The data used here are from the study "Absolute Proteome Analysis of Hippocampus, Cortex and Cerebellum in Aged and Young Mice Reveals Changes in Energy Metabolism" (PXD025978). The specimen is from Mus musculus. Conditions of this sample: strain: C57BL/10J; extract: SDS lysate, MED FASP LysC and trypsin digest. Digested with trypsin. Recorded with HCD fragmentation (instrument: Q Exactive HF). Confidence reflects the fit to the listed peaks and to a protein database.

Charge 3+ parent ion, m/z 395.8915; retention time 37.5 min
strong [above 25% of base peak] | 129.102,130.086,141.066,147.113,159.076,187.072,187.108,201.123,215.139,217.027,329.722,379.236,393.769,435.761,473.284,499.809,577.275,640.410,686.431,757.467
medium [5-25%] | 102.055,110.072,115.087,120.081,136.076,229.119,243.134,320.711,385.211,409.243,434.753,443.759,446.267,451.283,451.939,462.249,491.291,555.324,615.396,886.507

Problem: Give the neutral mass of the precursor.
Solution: Computed: 1184.653 Da. Method: (m/z − 1.00728) × 3.

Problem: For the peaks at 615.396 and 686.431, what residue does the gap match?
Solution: The gap equals 71.035 and corresponds to alanine (A), which has a residue mass of 71.037.

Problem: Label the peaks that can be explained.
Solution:
- 201.123: y2-NH3
- 757.467: y7
- 129.102: y1-H2O
- 147.113: y1
- 379.236: y7 2+
- 130.086: y1-NH3
- 187.072: b2
- 686.431: y6
- 159.076: a2
- 434.753: y8-H2O 2+
- 886.507: y8
- 443.759: y8 2+
- 491.291: y9-H2O 2+
- 615.396: y5
- 385.211: internal LEAA
- 102.055: Imm-E

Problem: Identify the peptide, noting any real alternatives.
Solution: ADLEAAQRLAK, near certain, 99%

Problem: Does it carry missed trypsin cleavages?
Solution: Cleavage was missed after R8, for a total of 1.

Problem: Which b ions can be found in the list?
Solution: b2.